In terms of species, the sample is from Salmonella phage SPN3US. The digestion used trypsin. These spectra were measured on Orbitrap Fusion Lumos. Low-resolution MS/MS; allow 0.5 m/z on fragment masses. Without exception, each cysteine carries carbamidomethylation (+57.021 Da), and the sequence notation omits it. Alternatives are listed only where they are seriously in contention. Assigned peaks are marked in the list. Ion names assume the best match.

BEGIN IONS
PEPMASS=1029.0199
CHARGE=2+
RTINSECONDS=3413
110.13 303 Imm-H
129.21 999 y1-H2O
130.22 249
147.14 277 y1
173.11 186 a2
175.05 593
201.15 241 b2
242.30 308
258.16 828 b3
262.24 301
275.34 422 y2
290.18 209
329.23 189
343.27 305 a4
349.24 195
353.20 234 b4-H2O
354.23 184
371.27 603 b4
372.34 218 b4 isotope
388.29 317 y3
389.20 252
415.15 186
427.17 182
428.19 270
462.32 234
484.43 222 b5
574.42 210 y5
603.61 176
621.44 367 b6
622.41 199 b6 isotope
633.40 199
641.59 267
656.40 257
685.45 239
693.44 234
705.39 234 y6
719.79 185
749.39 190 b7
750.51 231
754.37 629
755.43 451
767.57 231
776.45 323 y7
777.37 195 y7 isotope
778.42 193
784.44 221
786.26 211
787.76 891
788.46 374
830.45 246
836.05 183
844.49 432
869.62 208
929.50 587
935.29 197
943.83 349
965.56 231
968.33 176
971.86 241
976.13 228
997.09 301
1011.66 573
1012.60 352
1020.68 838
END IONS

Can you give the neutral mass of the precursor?
The m/z less the proton mass (1.00728), all multiplied by 2, is 2056.025 Da.

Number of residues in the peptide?
19 residues.

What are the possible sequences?
* SIGLIHQDNSTDAMGEIKK (confidence 0.99)

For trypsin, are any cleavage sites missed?
n = 1; after K18.

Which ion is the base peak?
m/z 129.21 = y1-H2O; the last residue (K), charge 1+ after loss of water.